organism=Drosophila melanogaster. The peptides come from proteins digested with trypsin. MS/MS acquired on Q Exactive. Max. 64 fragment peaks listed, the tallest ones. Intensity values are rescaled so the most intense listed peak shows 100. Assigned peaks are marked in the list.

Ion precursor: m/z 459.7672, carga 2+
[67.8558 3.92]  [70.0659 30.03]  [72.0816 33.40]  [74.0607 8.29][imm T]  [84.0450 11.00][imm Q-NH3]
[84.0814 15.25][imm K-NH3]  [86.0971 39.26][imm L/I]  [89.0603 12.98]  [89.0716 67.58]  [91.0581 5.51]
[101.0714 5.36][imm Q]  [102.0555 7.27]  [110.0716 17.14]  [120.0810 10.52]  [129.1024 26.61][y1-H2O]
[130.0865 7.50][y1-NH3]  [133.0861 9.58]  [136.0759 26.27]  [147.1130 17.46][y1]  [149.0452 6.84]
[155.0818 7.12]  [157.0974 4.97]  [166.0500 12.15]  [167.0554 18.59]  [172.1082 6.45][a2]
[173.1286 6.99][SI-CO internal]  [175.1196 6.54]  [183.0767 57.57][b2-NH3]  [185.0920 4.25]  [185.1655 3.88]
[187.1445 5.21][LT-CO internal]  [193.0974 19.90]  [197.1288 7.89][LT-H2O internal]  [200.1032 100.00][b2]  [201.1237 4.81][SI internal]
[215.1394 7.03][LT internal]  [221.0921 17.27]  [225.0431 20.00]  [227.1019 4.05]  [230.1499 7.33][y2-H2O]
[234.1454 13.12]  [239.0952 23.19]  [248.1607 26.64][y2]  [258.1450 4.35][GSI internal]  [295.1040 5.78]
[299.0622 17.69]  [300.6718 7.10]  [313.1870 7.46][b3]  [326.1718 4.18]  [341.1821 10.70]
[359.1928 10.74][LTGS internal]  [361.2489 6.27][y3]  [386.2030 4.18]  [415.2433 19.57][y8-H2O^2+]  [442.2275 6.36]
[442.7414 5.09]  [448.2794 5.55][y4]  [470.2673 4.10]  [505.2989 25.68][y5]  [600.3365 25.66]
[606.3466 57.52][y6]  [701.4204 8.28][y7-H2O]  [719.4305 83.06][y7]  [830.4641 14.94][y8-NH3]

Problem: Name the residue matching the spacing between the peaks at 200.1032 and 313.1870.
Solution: A difference of 113.0838 is observed; it matches leucine or isoleucine (L/I), residue mass 113.0841.

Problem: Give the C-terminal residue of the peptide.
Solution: K, lysine.

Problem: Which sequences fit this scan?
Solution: AQLTGSITK
Estimated probability: 99%

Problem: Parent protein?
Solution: Apolipophorins (apolpp, Q9V496), residues 3210 to 3218; number of other genes with the same peptide: 1.

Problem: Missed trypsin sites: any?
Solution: None present.

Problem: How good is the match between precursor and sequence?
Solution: Since the calculated m/z is 459.7664, the error works out to +1.8 ppm.

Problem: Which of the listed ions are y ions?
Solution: y1, y2, y3, y4, y5, y6 and y7.